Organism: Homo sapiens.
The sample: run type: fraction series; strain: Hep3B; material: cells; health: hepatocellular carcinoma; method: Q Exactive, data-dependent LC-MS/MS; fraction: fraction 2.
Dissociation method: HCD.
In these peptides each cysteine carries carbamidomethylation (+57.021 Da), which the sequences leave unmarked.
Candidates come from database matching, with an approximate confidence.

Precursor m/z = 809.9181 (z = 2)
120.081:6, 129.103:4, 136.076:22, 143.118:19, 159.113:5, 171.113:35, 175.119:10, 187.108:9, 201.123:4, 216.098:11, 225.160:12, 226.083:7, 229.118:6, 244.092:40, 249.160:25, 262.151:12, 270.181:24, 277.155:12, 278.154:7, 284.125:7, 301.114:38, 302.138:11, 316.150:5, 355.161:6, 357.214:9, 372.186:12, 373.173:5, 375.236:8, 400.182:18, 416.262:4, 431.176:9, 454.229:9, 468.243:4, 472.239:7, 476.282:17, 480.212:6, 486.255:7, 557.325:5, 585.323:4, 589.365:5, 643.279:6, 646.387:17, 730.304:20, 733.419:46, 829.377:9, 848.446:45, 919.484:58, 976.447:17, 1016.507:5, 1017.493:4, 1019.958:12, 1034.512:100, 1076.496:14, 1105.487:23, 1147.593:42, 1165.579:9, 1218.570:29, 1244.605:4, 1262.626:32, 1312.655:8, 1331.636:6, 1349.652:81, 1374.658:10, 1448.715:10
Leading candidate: GLVSDLDADSGLTLSR, confident, 99%
Formula: C67H115N19O27 | Theoretical neutral mass: 1617.8210 Da | Precursor error: +0.4 ppm | Explained intensity: 61% | Backbone bonds with an ion: 14 of 15 | From protein: Threonine--tRNA ligase, mitochondrial (TARS2, Q9BW92) | Location: 640-655 | Taxon: Homo sapiens | Residues whose order the peaks leave open: G1-L2
Fragment annotation: 1034.512: y10; 1349.652: y13; 919.484: y9; 733.419: y7; 848.446: y8; 1147.593: y11; 171.113: b2; 1262.626: y12; 270.181: b3; 143.118: a2; 646.387: y6; 476.282: y4; 262.151: y2; 175.119: y1; 1448.715: y14; 187.108: internal VS; 431.176: internal SDLD; 357.214: b4; 454.229: b5-H2O; 375.236: y3; 472.239: b5; 1331.636: y13-H2O; 229.118: internal DL; 373.173: internal DSGL; 557.325: a6; 589.365: y5; 159.113: internal VS-CO; 316.150: internal SDL; 1016.507: y10-H2O; 585.323: b6; 1244.605: b13; 201.123: internal LS